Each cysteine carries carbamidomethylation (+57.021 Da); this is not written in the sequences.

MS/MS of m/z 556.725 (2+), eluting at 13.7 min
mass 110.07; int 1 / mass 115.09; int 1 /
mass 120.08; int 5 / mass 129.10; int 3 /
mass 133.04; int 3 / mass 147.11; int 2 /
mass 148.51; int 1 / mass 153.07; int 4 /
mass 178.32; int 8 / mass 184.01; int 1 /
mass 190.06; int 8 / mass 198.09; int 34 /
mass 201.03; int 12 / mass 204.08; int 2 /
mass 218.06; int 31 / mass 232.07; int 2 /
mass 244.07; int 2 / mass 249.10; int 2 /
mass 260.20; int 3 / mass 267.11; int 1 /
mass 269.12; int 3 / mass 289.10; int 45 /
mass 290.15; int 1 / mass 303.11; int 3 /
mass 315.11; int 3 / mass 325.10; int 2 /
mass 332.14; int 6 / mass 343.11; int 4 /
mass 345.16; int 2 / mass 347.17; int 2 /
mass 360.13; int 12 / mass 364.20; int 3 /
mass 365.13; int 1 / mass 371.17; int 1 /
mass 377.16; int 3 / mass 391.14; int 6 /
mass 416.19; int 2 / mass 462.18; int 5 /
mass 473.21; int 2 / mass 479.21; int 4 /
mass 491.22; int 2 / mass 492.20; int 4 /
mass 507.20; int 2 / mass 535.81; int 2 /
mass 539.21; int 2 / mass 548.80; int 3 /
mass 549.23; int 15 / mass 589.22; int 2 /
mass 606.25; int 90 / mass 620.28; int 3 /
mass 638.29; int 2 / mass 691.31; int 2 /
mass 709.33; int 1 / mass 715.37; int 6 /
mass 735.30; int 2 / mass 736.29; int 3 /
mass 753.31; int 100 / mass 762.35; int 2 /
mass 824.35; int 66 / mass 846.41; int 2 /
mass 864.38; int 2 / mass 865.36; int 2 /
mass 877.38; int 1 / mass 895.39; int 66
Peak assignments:
m/z 120.08: F immonium
m/z 133.04: C(cam) immonium
m/z 190.06: a(2)
m/z 204.08: int CA-CO
m/z 218.06: b(2)
m/z 232.07: int CA
m/z 289.10: b(3)
m/z 290.15: int AAF
m/z 303.11: int CAA
m/z 332.14: a(4)
m/z 347.17: int AAFG
m/z 360.13: b(4)
m/z 377.16: y(7)++
m/z 479.21: a(5)
m/z 492.20: y(4)
m/z 507.20: b(5)
m/z 549.23: y(5)
m/z 589.22: y(6)-NH3
m/z 606.25: y(6)
m/z 735.30: y(7)-H2O
m/z 736.29: y(7)-NH3
m/z 753.31: y(7)
m/z 824.35: y(8)
m/z 864.38: b(9)
m/z 877.38: y(9)-H2O
m/z 895.39: y(9)
Call: GCAAFGGSRDD
Est. probability: 0.99
Mods: only the fixed ones; Elemental formula: C43H65N15O18S; Explained intensity: 78%; Bonds covered: 7 of 10; Order taken from the database: G1-C2, S8-R9

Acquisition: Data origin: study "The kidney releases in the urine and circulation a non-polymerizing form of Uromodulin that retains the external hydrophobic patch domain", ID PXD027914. Conditions of this sample: organism: Homo sapiens; method: Orbitrap Fusion Lumos, trypsin digest, EThcD. The proteins underwent trypsin digestion. Fragmentation = HCD.